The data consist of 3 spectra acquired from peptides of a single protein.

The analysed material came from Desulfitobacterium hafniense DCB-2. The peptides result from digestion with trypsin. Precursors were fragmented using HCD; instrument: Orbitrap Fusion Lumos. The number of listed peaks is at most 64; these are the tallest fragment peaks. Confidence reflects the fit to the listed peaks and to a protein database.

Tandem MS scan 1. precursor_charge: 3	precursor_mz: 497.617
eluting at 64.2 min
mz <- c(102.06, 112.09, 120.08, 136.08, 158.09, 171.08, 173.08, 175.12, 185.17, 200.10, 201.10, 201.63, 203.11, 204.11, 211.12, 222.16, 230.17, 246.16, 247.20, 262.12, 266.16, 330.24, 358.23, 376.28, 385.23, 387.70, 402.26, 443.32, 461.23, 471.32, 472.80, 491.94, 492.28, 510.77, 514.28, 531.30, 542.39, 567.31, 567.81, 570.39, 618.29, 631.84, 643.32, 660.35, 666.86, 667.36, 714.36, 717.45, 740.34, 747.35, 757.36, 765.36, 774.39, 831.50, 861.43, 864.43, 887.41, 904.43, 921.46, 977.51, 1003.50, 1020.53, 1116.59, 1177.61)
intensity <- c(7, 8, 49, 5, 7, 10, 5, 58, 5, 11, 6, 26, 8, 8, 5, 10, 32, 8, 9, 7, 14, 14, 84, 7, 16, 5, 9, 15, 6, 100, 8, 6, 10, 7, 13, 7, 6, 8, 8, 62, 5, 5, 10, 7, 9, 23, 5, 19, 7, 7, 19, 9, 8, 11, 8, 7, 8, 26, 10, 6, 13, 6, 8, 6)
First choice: [+229.1629]-QIVFNEEARR
Probability: 99%
Ions assigned: y1 at 175.12, y3 at 402.26, y3^2 at 201.63, y4 at 531.30, y4^2 at 266.16, y5 at 660.35, y6 at 774.39, y6^2 at 387.70, y7 at 921.46, y7^2 at 461.23, y8 at 1020.53, y8^2 at 510.77, y9^2 at 567.31, b1 at 358.23, b2 at 471.32, b3 at 570.39, b4 at 717.45, b5 at 831.50, y1-NH3 at 158.09, y3-NH3 at 385.23, y4-NH3 at 514.28, y5-NH3 at 643.32, y6-NH3 at 757.36, y7-NH3 at 904.43, y8-NH3 at 1003.50, y9-NH3 at 1116.59, a1 at 330.24, a2 at 443.32, a3 at 542.39, p-NH3^3 at 491.94, int FN at 262.12, imm E at 102.06, imm R-NH3 at 112.09, imm F at 120.08, whole tag at 230.17, p-NH3^3 13C at 492.28, y9^2 13C at 567.81

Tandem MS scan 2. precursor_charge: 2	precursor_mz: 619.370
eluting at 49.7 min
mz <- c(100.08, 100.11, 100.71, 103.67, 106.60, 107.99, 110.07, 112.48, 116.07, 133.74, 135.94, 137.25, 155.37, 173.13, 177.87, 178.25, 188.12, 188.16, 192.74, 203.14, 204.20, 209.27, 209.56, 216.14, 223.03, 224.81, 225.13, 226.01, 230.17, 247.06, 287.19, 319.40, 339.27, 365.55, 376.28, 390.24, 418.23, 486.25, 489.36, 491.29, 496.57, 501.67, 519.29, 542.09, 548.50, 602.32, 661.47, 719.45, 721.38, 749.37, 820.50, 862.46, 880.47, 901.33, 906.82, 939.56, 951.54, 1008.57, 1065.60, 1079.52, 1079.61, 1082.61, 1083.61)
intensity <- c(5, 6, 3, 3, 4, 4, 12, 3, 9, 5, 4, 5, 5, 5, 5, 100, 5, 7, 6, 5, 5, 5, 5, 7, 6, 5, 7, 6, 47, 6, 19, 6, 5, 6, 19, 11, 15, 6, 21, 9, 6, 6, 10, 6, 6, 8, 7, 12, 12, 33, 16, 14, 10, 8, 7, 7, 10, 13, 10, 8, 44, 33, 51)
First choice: [+229.1629]-GMTTELK[+229.1629]
Probability: 95%
Ions assigned: y1 at 376.28, y2 at 489.36, y4 at 719.45, y5 at 820.50, y6 at 951.54, b1 at 287.19, b2 at 418.23, b3 at 519.29, b5 at 749.37, b6 at 862.46, b4-H2O at 602.32, a2 at 390.24, a3 at 491.29, a5 at 721.38, whole tag at 230.17

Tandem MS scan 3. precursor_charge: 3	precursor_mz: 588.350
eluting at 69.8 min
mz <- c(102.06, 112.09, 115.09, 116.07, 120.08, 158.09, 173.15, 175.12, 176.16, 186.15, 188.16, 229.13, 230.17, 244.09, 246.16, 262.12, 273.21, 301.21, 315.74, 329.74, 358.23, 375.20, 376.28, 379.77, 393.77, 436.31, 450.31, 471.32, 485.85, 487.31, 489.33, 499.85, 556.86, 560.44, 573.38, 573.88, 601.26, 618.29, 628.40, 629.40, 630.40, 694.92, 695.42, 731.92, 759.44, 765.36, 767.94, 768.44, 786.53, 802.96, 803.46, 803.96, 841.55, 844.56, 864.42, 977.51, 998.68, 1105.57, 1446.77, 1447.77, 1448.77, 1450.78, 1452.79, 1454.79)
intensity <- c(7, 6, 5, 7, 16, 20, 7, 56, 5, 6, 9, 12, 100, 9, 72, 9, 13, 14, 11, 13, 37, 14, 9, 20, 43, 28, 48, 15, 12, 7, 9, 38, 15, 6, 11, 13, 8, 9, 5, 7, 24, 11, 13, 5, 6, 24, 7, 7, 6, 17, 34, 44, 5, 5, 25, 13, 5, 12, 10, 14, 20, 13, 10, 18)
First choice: [+229.1629]-AK[+229.1629]QIVFNEEAR
Probability: 99%
Ions assigned: y1 at 175.12, y2 at 246.16, y3 at 375.20, y5 at 618.29, y6 at 765.36, y7 at 864.42, y8 at 977.51, y9 at 1105.57, y10^2 at 731.92, b1 at 301.21, b2^2 at 329.74, b3 at 786.53, b3^2 at 393.77, b4^2 at 450.31, b5 at 998.68, b5^2 at 499.85, b6^2 at 573.38, b7^2 at 630.40, b8^2 at 694.92, b9^2 at 759.44, y1-NH3 at 158.09, y2-NH3 at 229.13, y5-NH3 at 601.26, a1 at 273.21, int NE at 244.09, int FN at 262.12, imm E at 102.06, imm R-NH3 at 112.09, imm F at 120.08, whole tag at 230.17, b6^2 13C at 573.88, b8^2 13C at 695.42

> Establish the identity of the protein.
Chaperonin GroEL (groEL, B8FNT7).

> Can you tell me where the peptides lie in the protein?
AKQIVFNEEAR (2-12), QIVFNEEARR (4-13), GMTTELK (180-186).

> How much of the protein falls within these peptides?
The sequence coverage is 19 of 544 residues, equal to 3%.